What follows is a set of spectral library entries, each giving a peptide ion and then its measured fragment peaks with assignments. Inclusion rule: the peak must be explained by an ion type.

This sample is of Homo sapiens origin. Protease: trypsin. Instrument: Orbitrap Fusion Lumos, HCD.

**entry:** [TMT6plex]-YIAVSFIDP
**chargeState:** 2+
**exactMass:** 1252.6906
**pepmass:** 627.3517
116.071;681 "y1+"
120.081;519 "imm. F"
136.076;12 "imm. Y"
201.123;17 "internal ID-CO"
207.113;138 "internal SF-CO"
213.087;142 "y2-H2O+"
229.118;54 "internal ID"
230.170;142 "tag ion"
231.098;502 "y2+"
233.165;72 "internal FI-CO"
235.108;59 "internal SF"
261.160;26 "internal FI"
348.192;11 "internal SFI"
365.240;80 "a1+"
376.187;51 "internal FID"
393.234;313 "b1+"
463.221;21 "internal SFID"
478.324;67 "a2+"
506.318;444 "b2+"
549.361;53 "a3+"
577.355;935 "b3+"
648.429;85 "a4+"
676.424;718 "b4+"
735.460;46 "a5+"
745.445;803 "b5-H2O+"
763.456;1000 "b5+"
882.529;179 "a6+"
892.513;549 "b6-H2O+"
910.524;341 "b6+"
995.614;36 "a7+"
1023.607;93 "b7+"
1138.632;238 "b8+"
//
Est. probability: 99%

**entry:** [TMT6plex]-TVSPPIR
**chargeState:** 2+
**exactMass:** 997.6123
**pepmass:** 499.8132
158.092;93 "y1-NH3+"
175.119;732 "y1+"
230.170;552 "tag ion"
303.223;95 "a1+"
331.218;226 "b1+"
368.229;128 "y3-NH3+"
402.292;66 "a2+"
430.286;242 "b2+"
465.281;327 "y4-NH3+"
482.309;208 "y4+"
489.322;66 "a3+"
490.810;141 "p-H2O++"
517.318;1000 "b3+"
569.341;163 "y5+"
596.365;42 "b4-H2O+"
614.371;90 "b4+"
650.393;56 "y6-H2O+"
668.407;205 "y6+"
//
Est. probability: 95%

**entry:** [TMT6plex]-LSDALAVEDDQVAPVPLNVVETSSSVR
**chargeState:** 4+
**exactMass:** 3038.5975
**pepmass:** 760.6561
141.102;49 "internal AP-CO"
169.097;59 "internal AP"
169.133;139 "internal PV-CO"
175.119;73 "y1+"
183.149;149 "internal PL-CO"
197.128;54 "internal PV"
201.123;53 "internal VE-CO"
211.144;94 "internal PL"
229.118;79 "internal VE"
230.170;55 "tag ion"
231.061;43 "internal DD"
244.093;88 "internal DQ"
268.165;40 "internal VAP"
325.187;302 "internal PLN"
342.094;79 "internal EDD-H2O"
344.146;49 "internal VED"
359.120;115 "internal DDQ"
360.106;58 "internal EDD"
365.221;45 "internal APVP"
424.256;142 "internal VPLN"
448.251;65 "y4+"
459.176;40 "internal VEDD"
488.164;64 "internal EDDQ"
523.324;47 "internal PLNVV"
535.284;127 "y5+"
545.314;153 "b3+"
616.351;359 "b4+"
620.377;48 "internal PVPLNV"
636.332;308 "y6+"
644.349;132 "y12++"
701.440;40 "a5+"
729.434;549 "b5+"
747.366;50 "y7-H2O+"
765.374;477 "y7+"
800.472;1000 "b6+"
846.438;62 "y8-H2O+"
864.442;582 "y8+"
899.540;473 "b7+"
963.511;132 "y9+"
1028.582;165 "b8+"
1077.552;252 "y10+"
1143.608;61 "b9+"
1190.630;56 "y11+"
1258.635;97 "b10+"
1287.691;368 "y12+"
1483.806;96 "y14+"
1485.775;48 "b12+"
//
Est. probability: 99%

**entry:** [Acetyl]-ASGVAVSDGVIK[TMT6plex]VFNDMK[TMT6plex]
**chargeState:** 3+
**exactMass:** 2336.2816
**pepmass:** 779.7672
114.055;70 "b1+"
183.076;277 "b2-H2O+"
228.134;71 "internal GVA"
230.170;419 "tag ion"
240.098;1000 "b3-H2O+"
244.129;90 "internal SGV"
258.109;546 "b3+"
315.167;121 "internal SGVA"
329.183;195 "a4+"
339.167;47 "b4-H2O+"
357.177;949 "b4+"
359.157;42 "internal VSDG"
376.276;238 "y1+"
428.214;657 "b5+"
471.350;49 "internal IK[TMT6plex]"
507.316;547 "y2+"
527.283;95 "b6+"
570.419;65 "internal VIK[TMT6plex]"
622.344;120 "y3+"
627.437;80 "internal GVIK[TMT6plex]"
670.395;259 "y7++"
726.937;267 "y8++"
727.931;49 "b13++"
736.385;269 "y4+"
776.474;44 "y9++"
776.972;56 "y9++ isotope"
804.981;458 "y10++"
805.482;509 "y10++ isotope"
862.494;155 "y11++"
862.995;227 "y11++ isotope"
883.454;384 "y5+"
897.001;49 "y12-H2O++"
897.496;91 "y12-NH3++"
906.009;553 "y12++"
906.510;792 "y12++ isotope"
955.545;235 "y13++"
956.046;358 "y13++ isotope"
982.531;240 "y6+"
991.062;320 "y14++"
991.564;604 "y14++ isotope"
1339.775;43 "y7+"
//
Est. probability: 99%

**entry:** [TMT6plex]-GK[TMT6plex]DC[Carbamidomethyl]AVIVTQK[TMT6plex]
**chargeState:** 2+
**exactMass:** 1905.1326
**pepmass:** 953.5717
230.169;1000 "tag ion"
376.275;567 "y1+"
495.778;81 "b5++"
504.335;282 "y2+"
545.308;198 "b6++"
601.851;238 "b7++"
605.381;706 "y3+"
616.448;66 "a2+"
644.452;93 "b2+"
651.387;187 "b8++"
692.908;88 "b9-H2O++"
704.450;389 "y4+"
759.476;672 "b3+"
765.933;100 "b10++"
810.480;68 "y10++"
817.532;282 "y5+"
916.595;134 "y6+"
919.512;76 "b4+"
944.567;316 "p-H2O++"
990.544;411 "b5+"
1061.614;183 "a6+"
1089.609;542 "b6+"
1147.667;372 "y8+"
1202.692;610 "b7+"
1301.765;461 "b8+"
1530.863;91 "b10+"
//
Est. probability: 99%